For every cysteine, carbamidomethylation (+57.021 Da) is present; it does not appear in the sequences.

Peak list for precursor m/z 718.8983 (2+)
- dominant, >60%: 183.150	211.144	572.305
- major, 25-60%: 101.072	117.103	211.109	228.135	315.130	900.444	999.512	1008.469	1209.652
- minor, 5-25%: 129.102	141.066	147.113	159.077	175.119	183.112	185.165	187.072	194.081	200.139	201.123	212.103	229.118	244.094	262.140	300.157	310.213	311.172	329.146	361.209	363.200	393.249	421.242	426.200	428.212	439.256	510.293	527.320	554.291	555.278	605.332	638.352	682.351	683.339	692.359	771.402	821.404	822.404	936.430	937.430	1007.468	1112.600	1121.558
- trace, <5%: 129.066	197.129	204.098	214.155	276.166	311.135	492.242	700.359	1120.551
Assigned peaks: [(572.31, "y5"), (228.14, "b2"), (101.07, "Q immonium"), (1209.65, "y11"), (211.11, "b2-NH3"), (999.51, "y9"), (900.44, "y8"), (310.21, "internal PLV"), (426.20, "internal EAQP"), (771.40, "y7"), (638.35, "internal PLVEAQ"), (311.17, "internal PNV"), (683.34, "y6-NH3"), (439.26, "internal PLVE"), (262.14, "y2"), (605.33, "y11++"), (1112.60, "y10"), (510.29, "internal PLVEA"), (147.11, "y1"), (361.21, "y3"), (129.10, "y1-H2O"), (555.28, "y5-NH3"), (200.14, "a2"), (329.15, "internal EAQ"), (300.16, "internal VEA"), (554.29, "y5-H2O"), (682.35, "y6-H2O"), (421.24, "b4-NH3"), (700.36, "y6"), (311.14, "internal EAQ-H2O")]
Peptide matches:
1) VQPLVEAQPNVDK: 99%
Mods: none | Chemical formula: C63H105N17O21 | Theoretical neutral mass: 1435.7671 Da | Precursor error: +10.4 ppm | Intensity explained: 51% | Cleavages seen: 10 of 12 | Species: Felis catus | Order taken from the database: V1-Q2, P9-N10
Probable second peptide in the scan: ADQLADESLESTR/2 at m/z 717.84, with y1 175.12, b2 187.07, y2 276.17, b3 315.13, y3 363.20, b4 428.21, y4 492.24, y6 692.36, y7 821.40, y8 936.43, y9 1007.47, y10 1120.55

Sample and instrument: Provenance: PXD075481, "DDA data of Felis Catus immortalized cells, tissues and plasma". Organism: Felis catus. The sample: material: brain tissue; health: healthy. Enzymatic digestion was performed using trypsin. Spectra from Q Exactive HF, fragmentation method HCD.